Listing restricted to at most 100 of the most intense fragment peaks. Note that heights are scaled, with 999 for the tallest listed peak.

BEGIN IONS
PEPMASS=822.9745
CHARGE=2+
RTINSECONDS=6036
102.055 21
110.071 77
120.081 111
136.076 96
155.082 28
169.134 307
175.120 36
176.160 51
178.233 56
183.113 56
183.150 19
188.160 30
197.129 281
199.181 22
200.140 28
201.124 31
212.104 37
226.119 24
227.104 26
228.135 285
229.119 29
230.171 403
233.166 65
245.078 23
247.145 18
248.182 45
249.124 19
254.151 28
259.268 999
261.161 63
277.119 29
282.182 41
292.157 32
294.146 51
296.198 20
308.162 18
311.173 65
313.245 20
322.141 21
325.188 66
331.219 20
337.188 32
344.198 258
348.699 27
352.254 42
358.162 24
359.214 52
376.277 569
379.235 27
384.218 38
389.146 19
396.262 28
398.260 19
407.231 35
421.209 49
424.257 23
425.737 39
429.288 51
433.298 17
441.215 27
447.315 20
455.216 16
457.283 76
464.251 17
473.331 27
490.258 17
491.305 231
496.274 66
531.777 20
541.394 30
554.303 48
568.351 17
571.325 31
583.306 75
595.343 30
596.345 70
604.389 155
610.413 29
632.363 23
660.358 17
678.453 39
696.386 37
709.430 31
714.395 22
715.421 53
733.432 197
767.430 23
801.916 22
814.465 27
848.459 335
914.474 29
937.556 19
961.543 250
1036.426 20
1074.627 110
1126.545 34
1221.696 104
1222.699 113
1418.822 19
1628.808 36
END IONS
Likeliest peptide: LNPVFLLDEIDK(+229.16) (confidence 0.99)
Modifications: a TMT 6/10/11-plex tag on K12 | Calculated monoisotopic mass: 1643.9337 Da | Precursor error: +0.4 ppm | Intensity explained: 48% | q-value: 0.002 | Residues whose order the peaks leave open: L1-N2
Peak annotations: 102.055 (Imm-E), 120.081 (Imm-F), 200.140 (a2), 228.135 (b2), 230.171 (cleaved tag), 308.162 (b3-NH3), 311.173 (internal NPV), 325.188 (b3), 344.198 (internal PVF), 358.162 (internal LDE), 376.277 (y1), 396.262 (a4), 407.231 (b4-NH3), 424.257 (b4), 457.283 (internal PVFL), 491.305 (y2), 554.303 (b5-NH3), 571.325 (b5), 604.389 (y3), 715.421 (y4-H2O), 733.432 (y4), 814.465 (parent-NH3²⁺), 848.459 (y5), 961.543 (y6), 1074.627 (y7), 1221.696 (y8), 1222.699 (y8 isotope)

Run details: The material is from Bacillus subtilis PY79. Recorded for this sample: strain: PY79; material: mature spores; extract: high pH reversed-phase peptide fraction; fraction: 3. Protease: trypsin. Run on Orbitrap Fusion.